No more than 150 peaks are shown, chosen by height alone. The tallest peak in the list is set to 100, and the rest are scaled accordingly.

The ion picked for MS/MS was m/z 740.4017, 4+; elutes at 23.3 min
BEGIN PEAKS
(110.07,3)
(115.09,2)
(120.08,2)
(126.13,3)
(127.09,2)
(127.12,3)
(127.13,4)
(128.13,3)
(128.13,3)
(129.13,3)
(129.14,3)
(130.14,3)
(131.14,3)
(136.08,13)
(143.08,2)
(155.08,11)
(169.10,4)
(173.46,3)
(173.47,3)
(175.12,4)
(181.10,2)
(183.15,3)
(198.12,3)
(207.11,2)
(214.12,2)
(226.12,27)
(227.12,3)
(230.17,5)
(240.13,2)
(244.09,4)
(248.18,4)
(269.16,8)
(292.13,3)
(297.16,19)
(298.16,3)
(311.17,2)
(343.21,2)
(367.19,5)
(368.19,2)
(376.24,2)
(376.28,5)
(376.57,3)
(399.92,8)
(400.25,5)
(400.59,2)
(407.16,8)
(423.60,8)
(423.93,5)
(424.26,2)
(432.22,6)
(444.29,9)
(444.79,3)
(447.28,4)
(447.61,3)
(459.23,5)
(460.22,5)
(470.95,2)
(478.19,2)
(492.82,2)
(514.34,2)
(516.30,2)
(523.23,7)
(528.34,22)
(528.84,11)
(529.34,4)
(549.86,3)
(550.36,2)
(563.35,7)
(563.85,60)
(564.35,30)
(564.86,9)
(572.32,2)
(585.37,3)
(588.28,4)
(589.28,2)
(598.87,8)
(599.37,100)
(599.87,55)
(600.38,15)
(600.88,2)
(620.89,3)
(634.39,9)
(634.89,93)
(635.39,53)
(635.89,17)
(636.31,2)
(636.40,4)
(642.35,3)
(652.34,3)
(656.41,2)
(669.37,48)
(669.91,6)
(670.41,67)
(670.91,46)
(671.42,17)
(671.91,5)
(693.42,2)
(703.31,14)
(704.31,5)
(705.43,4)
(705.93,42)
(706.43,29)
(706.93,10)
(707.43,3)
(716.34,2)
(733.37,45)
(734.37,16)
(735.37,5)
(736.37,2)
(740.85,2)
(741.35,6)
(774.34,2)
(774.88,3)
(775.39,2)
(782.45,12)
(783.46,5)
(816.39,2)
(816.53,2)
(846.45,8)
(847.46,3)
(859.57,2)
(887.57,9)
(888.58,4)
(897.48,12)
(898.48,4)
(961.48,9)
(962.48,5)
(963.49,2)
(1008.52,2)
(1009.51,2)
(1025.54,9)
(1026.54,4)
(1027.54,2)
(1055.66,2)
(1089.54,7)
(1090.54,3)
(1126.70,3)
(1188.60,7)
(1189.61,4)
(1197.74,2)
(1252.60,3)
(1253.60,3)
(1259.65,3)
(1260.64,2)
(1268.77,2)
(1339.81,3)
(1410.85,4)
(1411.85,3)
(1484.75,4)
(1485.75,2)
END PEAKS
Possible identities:
- (tmt)-K(tmt)AASAPAAAAAAPGAAYQDIPISNM(ox)R | 0.99
Calculated monoisotopic mass: 2957.5799 Da; Cleavages seen: 17 of 25; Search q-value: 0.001; Source protein: Dihydrolipoyllysine-residue acetyltransferase component of pyruvate dehydrogenase complex, mitochondrial (CTHT_0032020, G0S4X6); Location: 212-237
What each peak is:
internal AA-CO 115.09
reporter ion 126.13
internal PG-CO 127.09
reporter ion 127.12
reporter ion 127.13
reporter ion 128.13
reporter ion 128.13
reporter ion 129.13
reporter ion 129.14
reporter ion 130.14
reporter ion 131.14
Imm-Y 136.08
internal AA 143.08
internal PG 155.08
internal AP 169.10
y1 175.12
internal AAA 214.12
internal APG 226.12
internal APG isotope 227.12
tag ion 230.17
internal APA 240.13
internal QD 244.09
internal YQ 292.13
internal AAPG 297.16
internal AAPG isotope 298.16
internal APAA 311.17
y6++ 367.19
internal YQD 407.16
b5++ 444.29
b5++ isotope 444.79
y4-CH4SO 459.23
internal PGAAY 460.22
internal AYQD 478.19
b6++ 492.82
y4 523.23
b7++ 528.34
b7++ isotope 528.84
b7++ 2nd isotope 529.34
b8++ 563.85
b8++ isotope 564.35
b8++ 2nd isotope 564.86
y5-CH4SO 572.32
internal PGAAYQ 588.28
internal PGAAYQ isotope 589.28
b9++ 599.37
b9++ isotope 599.87
b9++ 2nd isotope 600.38
b9++ 3rd isotope 600.88
b10++ 634.89
b10++ isotope 635.39
b10++ 2nd isotope 635.89
y5 636.31
b10++ 3rd isotope 636.40
y6-CH4SO 669.37
b11++ 670.41
b11++ isotope 670.91
b11++ 2nd isotope 671.42
b11++ 3rd isotope 671.91
b12++ 705.93
b12++ isotope 706.43
b12++ 2nd isotope 706.93
b12++ 3rd isotope 707.43
y6-NH3 716.34
y6 733.37
y6 isotope 734.37
y6 2nd isotope 735.37
y6 3rd isotope 736.37
y14++ 774.88
y7-CH4SO 782.45
y7-CH4SO isotope 783.46
b4 816.53
y7 846.45
y7 isotope 847.46
a5 859.57
b5 887.57
b5 isotope 888.58
y8-CH4SO 897.48
y8-CH4SO isotope 898.48
y8 961.48
y8 isotope 962.48
y8 2nd isotope 963.49
y9-CH4SO 1025.54
y9-CH4SO isotope 1026.54
y9-CH4SO 2nd isotope 1027.54
b7 1055.66
y9 1089.54
y9 isotope 1090.54
b8 1126.70
y10-CH4SO 1188.60
y10-CH4SO isotope 1189.61
b9 1197.74
y10 1252.60
y10 isotope 1253.60
y11-CH4SO 1259.65
y11-CH4SO isotope 1260.64
b10 1268.77
b11 1339.81
b12 1410.85
b12 isotope 1411.85
y14-CH4SO 1484.75
y14-CH4SO isotope 1485.75

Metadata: The material is from Thermochaetoides thermophila. The digest was prepared with trypsin. Fragmentation: HCD; instrument: Q Exactive Plus.